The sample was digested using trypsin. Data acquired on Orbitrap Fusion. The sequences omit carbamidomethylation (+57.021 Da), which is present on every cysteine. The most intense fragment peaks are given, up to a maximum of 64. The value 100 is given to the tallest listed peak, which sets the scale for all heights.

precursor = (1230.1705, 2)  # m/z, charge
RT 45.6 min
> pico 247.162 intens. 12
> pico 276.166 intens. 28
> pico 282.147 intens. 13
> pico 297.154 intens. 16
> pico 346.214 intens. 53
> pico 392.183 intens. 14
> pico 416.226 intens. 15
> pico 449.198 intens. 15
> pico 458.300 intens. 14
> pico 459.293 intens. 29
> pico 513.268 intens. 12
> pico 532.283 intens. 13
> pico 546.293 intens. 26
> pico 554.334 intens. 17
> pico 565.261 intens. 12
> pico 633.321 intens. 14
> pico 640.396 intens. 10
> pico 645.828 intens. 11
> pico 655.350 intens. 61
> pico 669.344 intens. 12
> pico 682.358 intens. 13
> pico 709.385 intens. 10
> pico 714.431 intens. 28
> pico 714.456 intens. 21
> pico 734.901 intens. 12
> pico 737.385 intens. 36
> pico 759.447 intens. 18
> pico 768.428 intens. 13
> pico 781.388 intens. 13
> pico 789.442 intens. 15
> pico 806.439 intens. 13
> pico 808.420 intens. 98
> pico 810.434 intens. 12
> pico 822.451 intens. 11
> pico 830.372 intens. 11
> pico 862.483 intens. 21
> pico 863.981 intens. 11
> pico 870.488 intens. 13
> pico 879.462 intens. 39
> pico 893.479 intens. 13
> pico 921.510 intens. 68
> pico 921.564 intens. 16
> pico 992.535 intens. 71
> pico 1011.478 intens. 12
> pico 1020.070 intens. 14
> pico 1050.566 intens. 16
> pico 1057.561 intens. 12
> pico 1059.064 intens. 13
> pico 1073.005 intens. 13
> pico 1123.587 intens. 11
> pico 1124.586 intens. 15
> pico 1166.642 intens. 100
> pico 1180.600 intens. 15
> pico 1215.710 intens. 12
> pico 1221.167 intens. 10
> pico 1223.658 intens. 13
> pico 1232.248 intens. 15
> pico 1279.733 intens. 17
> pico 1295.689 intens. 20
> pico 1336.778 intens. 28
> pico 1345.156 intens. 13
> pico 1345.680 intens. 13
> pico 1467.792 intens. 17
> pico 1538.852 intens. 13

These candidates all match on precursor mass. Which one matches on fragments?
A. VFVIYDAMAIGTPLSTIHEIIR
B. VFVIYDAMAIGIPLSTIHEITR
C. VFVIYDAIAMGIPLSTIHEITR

C (VFVIYDAIAMGIPLSTIHEITR). For the b and y ions, the match counts are 9 for A, 13 for B and 17 for C.

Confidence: 99%
Peaks accounted for:
276.166	y2+
655.350	y5+
768.428	y6+
1166.642	y10+
1279.733	y11+
1336.778	y12+
1467.792	y13+
1538.852	y14+
1057.561	y19++
346.214	b3+
459.293	b4+
737.385	b6+
808.420	b7+
921.510	b8+
992.535	b9+
1123.587	b10+
1180.600	b11+
709.385	a6+
1221.167	parent-H2O++
392.183	IYD internal